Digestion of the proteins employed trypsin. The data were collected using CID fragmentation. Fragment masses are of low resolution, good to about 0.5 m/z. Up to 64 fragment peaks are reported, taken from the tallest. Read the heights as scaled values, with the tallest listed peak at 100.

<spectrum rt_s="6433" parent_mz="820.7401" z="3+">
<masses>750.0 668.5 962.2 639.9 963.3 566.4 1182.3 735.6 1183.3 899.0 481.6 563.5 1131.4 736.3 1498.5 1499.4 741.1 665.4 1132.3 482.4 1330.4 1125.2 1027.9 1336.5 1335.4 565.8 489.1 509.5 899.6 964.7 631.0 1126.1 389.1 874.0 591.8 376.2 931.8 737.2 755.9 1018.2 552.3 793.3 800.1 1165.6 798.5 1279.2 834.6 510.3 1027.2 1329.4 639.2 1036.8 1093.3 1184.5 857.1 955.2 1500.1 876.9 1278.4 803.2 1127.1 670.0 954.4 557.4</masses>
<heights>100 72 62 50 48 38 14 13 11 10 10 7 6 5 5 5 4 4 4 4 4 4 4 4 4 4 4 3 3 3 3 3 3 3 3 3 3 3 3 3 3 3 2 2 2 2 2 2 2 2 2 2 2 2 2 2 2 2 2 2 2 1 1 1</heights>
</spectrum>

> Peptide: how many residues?
Peptide length = 20 residues.

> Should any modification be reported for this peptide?
Yes, the following: a TMT 6/10/11-plex tag on the N-terminus and carbamidomethylation on C3.

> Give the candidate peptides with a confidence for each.
[TMT6plex]-TSC[Carbamidomethyl]TGGPQLFGYPDPTYLTR
P(correct): 99%

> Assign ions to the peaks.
[(389.1, "y3"), (481.6, "y8 2+"), (552.3, "y4"), (566.4, "b9 2+"), (591.8, "y10 2+"), (639.9, "b10 2+"), (665.4, "y11 2+"), (668.5, "b11 2+"), (750.0, "y6 or b12 2+"), (793.3, "b6"), (962.2, "y8"), (963.3, "y8 iso1"), (1018.2, "b8"), (1125.2, "y9"), (1126.1, "y9 iso1"), (1131.4, "b9"), (1132.3, "b9 iso1"), (1182.3, "y10"), (1183.3, "y10 iso1"), (1278.4, "b10"), (1329.4, "y11"), (1335.4, "b11"), (1336.5, "b11 iso1"), (1498.5, "b12"), (1499.4, "b12 iso1")]

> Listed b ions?
b6, b8, b9, b10, b11 and b12.

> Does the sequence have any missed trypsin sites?
The peptide contains none.

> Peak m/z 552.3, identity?
m/z 552.3 is due to y4, that is, the last 4 residues (YLTR), charge 1+.